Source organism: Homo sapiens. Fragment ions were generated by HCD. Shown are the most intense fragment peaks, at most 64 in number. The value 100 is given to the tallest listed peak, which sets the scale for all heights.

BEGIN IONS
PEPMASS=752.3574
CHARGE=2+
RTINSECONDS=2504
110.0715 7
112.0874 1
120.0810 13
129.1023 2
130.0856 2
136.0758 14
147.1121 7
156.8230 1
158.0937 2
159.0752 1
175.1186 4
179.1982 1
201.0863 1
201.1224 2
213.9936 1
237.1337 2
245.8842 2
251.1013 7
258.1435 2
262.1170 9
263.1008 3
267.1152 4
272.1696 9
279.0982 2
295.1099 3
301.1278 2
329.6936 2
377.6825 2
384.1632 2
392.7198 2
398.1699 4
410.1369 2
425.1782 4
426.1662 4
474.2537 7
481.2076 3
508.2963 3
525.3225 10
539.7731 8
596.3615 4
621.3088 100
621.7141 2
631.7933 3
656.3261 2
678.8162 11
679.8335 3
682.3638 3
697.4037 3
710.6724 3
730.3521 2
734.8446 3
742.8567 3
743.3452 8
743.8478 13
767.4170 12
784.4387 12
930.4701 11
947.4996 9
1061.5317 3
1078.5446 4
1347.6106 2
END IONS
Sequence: FN[Deamidated]YMYSTAPRPR
Probability correct: 0.99
Modifications: deamidation on N2
Explained intensity: 78%
Protein: [Pyruvate dehydrogenase (acetyl-transferring)] kinase isozyme 1, mitochondrial (PDK1, Q15118)
Taxon: Homo sapiens
Observed mass: 1502.700 Da
Stretches of unproven order: P9-R10
Assigned peaks:
* 112.0874 = imm R-NH3
* 120.0810 = imm F
* 136.0758 = imm Y
* 158.0937 = y1-NH3+
* 175.1186 = y1+
* 251.1013 = YS internal
* 263.1008 = b2+
* 267.1152 = YM-CO internal
* 272.1696 = y2+
* 279.0982 = N[Deamidated]Y internal
* 295.1099 = YM internal
* 392.7198 = y7++
* 398.1699 = a3+
* 410.1369 = N[Deamidated]YM internal
* 426.1662 = b3+
* 474.2537 = y8++
* 508.2963 = y4-NH3+
* 525.3225 = y4+
* 539.7731 = y9++
* 596.3615 = y5+
* 621.3088 = y10++
* 678.8162 = y11++
* 697.4037 = y6+
* 743.3452 = parent-H2O++
* 743.8478 = parent-NH3++
* 767.4170 = y7-NH3+
* 784.4387 = y7+
* 930.4701 = y8-NH3+
* 947.4996 = y8+
* 1078.5446 = y9+